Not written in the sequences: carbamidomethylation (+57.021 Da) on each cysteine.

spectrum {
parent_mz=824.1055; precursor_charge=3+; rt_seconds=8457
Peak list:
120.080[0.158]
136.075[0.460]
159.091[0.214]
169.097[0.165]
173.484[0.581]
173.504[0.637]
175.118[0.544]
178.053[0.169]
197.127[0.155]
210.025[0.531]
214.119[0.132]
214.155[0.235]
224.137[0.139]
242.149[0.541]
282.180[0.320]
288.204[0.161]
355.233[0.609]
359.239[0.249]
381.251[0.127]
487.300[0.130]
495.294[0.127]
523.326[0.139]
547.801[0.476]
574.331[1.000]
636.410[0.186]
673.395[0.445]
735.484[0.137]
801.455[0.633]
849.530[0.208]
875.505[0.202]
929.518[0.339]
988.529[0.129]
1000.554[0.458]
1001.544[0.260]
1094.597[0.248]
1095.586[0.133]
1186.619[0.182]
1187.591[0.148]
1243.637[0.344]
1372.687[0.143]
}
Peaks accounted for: y1 = 175.12; y2 = 288.20; y3 = 359.24; y4 = 487.30; y5 = 574.33; y6 = 673.40; y7 = 801.46; y8 = 929.52; y9 = 1000.55; y11 = 1186.62; y12 = 1243.64; b2 = 242.15; b3 = 355.23; b5 = 523.33; b6 = 636.41; b7 = 735.48; b8 = 849.53; b2-H2O = 224.14; a2 = 214.16; PA internal = 169.10; VN internal = 214.12; IPA internal = 282.18; PALV internal = 381.25; PALVN internal = 495.29; Y immonium = 136.08
What it could be: {"QLIPALVNYSQGGEAQQVSQAIR": 0.99}
Modified residues: none; Share of listed intensity explained: 66%; Cleavages seen: 17 of 22; Source protein: Vacuolar protein sorting-associated protein 18 homolog (Vps18, Q8R307); Organism: Mus musculus; Measured neutral mass: 2469.295 Da; Stretches of unproven order: Q1-L2, P4-A5, Y9-Q11, G13-E14

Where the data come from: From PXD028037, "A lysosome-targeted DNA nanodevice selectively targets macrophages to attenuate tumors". Taxonomy: Mus musculus. Cells lysed in 4% sodium deoxycholate, reduced with DTT, alkylated with iodoacetamide, trypsin digested overnight, SDC removed by TFA precipitation, desalted on Oasis HLB µElution plate; LC-MS/MS on Orbitrap Fusion Lumos. Protein cleavage by trypsin. Instrument: Orbitrap Fusion Lumos; fragmentation: HCD.